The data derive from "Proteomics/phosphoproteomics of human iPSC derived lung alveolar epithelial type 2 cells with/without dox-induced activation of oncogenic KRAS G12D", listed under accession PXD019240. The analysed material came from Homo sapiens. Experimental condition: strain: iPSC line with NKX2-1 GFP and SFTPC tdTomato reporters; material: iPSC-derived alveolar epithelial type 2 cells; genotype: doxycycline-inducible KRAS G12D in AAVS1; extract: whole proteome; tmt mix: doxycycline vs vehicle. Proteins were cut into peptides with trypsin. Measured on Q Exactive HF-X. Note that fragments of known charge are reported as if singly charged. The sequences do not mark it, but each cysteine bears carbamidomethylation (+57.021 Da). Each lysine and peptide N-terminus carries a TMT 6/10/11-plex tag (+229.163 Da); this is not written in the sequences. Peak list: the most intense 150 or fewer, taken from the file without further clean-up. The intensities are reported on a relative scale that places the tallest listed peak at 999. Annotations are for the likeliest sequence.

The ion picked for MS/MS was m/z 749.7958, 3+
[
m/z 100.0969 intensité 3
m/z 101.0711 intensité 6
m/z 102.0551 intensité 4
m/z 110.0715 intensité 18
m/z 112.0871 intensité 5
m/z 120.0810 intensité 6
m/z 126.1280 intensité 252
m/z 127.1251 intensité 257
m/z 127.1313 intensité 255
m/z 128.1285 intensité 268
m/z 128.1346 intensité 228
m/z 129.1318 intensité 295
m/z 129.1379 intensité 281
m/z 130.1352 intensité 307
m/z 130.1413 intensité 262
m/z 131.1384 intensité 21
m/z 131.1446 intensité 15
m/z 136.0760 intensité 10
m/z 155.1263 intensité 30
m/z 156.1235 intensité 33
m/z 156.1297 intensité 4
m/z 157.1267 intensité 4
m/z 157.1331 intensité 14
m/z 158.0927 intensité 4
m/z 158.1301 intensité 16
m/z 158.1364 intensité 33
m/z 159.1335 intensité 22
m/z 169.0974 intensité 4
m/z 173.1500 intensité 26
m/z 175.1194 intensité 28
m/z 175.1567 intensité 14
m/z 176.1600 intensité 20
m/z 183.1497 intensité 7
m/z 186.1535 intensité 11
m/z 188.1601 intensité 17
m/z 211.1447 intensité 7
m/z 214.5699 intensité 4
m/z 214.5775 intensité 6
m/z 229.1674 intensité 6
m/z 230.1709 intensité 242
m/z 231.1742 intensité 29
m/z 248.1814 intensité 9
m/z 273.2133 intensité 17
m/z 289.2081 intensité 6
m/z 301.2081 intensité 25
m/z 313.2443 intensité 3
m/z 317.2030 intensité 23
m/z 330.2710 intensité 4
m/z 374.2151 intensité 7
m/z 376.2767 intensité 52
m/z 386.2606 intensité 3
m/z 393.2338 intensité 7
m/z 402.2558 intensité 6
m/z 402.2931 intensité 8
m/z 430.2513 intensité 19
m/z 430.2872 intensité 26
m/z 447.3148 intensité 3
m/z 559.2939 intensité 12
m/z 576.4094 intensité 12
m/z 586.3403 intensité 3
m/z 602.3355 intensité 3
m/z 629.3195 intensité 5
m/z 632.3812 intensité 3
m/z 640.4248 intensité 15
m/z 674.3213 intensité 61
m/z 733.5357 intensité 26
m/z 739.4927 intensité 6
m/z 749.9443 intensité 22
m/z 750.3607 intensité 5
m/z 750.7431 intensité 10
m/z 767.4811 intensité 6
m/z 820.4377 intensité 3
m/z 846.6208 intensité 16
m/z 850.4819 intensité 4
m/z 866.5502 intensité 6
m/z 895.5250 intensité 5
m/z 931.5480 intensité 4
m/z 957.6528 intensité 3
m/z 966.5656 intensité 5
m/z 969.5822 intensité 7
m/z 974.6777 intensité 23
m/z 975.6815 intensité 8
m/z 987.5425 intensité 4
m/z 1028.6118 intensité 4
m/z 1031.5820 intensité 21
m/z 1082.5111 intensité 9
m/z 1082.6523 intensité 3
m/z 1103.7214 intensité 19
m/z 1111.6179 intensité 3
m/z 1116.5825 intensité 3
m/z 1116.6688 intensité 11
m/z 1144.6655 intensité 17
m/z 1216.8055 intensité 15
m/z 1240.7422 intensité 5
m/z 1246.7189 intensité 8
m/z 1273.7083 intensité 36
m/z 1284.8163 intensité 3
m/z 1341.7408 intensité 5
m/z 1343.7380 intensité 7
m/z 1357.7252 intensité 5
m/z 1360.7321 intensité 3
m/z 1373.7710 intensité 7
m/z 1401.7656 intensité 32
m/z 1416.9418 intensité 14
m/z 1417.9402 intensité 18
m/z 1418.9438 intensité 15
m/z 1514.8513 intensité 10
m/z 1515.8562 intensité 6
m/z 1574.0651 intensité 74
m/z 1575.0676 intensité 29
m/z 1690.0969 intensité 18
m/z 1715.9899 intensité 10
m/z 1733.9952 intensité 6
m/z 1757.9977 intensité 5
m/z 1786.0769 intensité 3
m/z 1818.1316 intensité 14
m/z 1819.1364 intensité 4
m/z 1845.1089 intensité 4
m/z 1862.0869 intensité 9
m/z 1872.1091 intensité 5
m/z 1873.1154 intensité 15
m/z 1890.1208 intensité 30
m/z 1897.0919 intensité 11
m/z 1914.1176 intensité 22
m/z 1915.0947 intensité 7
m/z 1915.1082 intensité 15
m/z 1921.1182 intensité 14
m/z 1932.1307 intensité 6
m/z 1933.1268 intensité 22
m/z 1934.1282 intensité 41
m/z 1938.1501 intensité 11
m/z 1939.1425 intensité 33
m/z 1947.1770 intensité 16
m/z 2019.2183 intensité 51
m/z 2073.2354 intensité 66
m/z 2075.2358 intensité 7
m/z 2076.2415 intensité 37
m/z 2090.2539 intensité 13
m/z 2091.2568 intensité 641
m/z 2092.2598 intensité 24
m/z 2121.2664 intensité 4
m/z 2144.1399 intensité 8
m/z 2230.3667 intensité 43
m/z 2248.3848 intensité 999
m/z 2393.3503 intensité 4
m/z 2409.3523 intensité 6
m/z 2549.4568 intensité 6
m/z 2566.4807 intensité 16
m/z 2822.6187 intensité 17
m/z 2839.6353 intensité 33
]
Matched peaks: y1+ +K (376.2767); y2+ +K (733.5357); y3+ +I (846.6208); y4+ +Q (974.6777); y5+ +E (1103.7214); y6+ +L (1216.8055); y7+ +K (1574.0651); y9+ +ED (1818.1316); y10+ +E (1947.1770); b1+ +A (301.2081); b2+ +E (430.2513); b3+ +E (559.2939); b4+ +D (674.3213); b5+ +K (1031.5820); b6+ +L (1144.6655); b7+ +E (1273.7083); b8+ +Q (1401.7656); b9+ +I (1514.8513); b10+ +K (1872.1091); y4-NH3+ (957.6528); a1+ (273.2133); a2+ (402.2558); a6+ (1116.6688); a8+ (1373.7710); Imm-Q (101.0711); Imm-E (102.0551); whole tag (230.1709); reporter ion (126.1280); reporter ion (127.1251); reporter ion (127.1313); reporter ion (128.1285); reporter ion (128.1346); reporter ion (129.1318); reporter ion (129.1379); reporter ion (130.1352); reporter ion (130.1413); reporter ion (131.1384); reporter ion (131.1446); whole tag M+1 (231.1742); y4+ M+1 (975.6815); b9+ M+1 (1515.8562); y7+ M+1 (1575.0676); y9+ M+1 (1819.1364)
Hits: {"AEEDKLEQIKK": "very strong, 99%"}
Modifications: only the fixed ones | Molecular formula: C89[13C]16H179N19[15N]4O29 | Calculated mass: 2246.3657 Da | Precursor mass error: -0.1 ppm | Intensity explained: 53% | Bonds covered: 10 of 10 | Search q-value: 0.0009 | Species: Homo sapiens | Measured neutral mass: 2246.366 Da